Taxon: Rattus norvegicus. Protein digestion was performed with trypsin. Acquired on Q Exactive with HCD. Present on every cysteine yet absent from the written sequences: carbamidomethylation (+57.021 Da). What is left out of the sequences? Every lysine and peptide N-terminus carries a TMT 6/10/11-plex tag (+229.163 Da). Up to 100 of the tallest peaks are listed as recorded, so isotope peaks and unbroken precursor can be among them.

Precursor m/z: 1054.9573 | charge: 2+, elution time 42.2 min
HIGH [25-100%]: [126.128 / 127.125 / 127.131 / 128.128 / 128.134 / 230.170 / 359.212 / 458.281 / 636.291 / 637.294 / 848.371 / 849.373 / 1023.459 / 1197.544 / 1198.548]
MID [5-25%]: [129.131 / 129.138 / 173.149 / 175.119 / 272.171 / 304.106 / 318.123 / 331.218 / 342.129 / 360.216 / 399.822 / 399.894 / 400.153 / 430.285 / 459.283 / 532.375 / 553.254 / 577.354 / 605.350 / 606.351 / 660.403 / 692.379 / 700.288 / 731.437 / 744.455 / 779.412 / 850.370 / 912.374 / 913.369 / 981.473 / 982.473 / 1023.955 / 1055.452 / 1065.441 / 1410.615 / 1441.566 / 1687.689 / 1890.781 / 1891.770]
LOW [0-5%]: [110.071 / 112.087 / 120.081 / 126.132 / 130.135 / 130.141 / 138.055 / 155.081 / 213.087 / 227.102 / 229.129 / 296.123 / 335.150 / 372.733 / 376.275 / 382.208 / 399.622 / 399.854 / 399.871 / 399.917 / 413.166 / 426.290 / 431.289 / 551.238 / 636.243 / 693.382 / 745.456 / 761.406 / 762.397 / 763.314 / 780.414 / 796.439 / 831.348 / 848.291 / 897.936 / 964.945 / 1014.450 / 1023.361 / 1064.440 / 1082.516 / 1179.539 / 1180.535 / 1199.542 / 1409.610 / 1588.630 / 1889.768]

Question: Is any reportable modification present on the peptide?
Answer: Yes. Mods: oxidation on M12.

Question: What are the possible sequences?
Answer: EVFSSSDTDPDM[Oxidation]AFCR 99%

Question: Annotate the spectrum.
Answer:
Imm-R-NH3 112.087
Imm-F 120.081
reporter 126.128
reporter 126.132
reporter 127.125
reporter 127.131
reporter 128.128
reporter 128.134
reporter 129.131
reporter 129.138
reporter 130.135
reporter 130.141
y1 175.119
tag ion 230.170
y2-NH3 318.123
a1 331.218
y2 335.150
b1 359.212
b1 isotope 360.216
a2 430.285
a2 isotope 431.289
b2 458.281
b2 isotope 459.283
y4 553.254
a3 577.354
b3 605.350
b3 isotope 606.351
y5-CH4SO 636.291
y5-CH4SO isotope 637.294
b4 692.379
b4 isotope 693.382
y5 700.288
b5-H2O 761.406
b5 779.412
b5 isotope 780.414
y7-CH4SO 848.371
y7-CH4SO isotope 849.373
y7-CH4SO 2nd isotope 850.370
y7 912.374
y7 isotope 913.369
b7 981.473
b7 isotope 982.473
y9-CH4SO 1064.440
b8 1082.516
b9-H2O 1179.539
b9-H2O isotope 1180.535
b9 1197.544
b11 1409.610

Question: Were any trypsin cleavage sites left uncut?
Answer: There are none.

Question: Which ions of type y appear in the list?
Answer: y1, y2, y4, y5 and y7.

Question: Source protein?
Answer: Multifunctional procollagen lysine hydroxylase and glycosyltransferase LH3 (Plod3, Q5U367), residues 483 to 498.